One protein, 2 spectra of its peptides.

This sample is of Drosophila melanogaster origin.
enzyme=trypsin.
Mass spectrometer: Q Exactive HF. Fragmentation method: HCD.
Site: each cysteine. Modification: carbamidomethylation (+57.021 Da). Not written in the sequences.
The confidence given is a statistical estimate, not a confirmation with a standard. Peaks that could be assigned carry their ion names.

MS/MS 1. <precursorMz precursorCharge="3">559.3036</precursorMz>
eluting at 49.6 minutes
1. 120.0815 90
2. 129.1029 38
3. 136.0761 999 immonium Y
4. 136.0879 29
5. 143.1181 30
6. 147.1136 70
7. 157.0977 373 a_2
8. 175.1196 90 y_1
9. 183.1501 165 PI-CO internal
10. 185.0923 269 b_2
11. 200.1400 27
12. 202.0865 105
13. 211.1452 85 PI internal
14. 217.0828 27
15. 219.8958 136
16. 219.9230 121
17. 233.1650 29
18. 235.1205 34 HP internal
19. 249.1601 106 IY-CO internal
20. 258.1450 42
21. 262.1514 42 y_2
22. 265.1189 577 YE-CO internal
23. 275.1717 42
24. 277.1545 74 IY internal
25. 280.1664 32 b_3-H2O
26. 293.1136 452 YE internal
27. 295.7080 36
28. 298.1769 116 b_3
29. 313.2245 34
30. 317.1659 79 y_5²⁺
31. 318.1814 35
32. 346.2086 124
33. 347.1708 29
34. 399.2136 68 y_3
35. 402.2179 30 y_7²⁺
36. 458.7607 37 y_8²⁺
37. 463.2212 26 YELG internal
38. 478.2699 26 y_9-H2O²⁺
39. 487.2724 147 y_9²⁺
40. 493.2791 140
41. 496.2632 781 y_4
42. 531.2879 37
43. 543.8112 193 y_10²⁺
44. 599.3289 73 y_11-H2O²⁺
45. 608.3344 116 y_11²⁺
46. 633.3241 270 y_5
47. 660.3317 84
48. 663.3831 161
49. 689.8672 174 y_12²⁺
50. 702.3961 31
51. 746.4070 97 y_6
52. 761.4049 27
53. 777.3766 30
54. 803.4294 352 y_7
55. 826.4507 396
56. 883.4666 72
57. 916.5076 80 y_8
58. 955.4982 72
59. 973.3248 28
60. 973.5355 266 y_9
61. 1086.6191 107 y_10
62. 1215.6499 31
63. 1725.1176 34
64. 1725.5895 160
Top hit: SPIYELGLGLHPHSR - very high, 99%

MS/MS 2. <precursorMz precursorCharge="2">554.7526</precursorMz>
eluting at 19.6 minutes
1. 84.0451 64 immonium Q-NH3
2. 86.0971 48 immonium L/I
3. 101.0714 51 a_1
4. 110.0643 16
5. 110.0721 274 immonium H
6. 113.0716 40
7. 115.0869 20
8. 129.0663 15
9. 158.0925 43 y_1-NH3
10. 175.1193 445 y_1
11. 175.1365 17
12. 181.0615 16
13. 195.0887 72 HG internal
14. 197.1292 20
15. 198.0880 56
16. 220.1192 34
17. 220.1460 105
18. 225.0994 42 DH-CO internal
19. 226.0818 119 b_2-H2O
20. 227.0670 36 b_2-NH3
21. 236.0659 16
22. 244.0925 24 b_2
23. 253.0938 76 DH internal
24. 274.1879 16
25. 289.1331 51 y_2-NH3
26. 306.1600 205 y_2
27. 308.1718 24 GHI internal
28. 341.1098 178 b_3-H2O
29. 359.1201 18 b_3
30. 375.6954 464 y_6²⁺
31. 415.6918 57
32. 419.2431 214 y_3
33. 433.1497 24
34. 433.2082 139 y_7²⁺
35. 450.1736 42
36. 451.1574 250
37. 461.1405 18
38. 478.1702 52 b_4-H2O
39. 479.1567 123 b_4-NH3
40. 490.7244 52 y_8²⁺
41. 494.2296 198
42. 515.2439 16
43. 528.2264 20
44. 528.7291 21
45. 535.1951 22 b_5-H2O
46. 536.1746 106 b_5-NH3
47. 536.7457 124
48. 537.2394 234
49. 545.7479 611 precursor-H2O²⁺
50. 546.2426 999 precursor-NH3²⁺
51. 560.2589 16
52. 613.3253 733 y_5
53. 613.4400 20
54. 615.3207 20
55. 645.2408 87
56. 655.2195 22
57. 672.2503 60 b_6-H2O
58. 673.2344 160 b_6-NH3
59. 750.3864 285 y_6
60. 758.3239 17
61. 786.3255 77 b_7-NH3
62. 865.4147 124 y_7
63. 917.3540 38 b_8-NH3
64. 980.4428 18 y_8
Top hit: QDDHGHIMR - very high, 99%

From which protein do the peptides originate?
Heat shock protein 26 (Hsp26, P02517).

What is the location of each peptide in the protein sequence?
SPIYELGLGLHPHSR (18-32), QDDHGHIMR (122-130).

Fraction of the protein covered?
Coverage by residue: 24 of 208 (12%).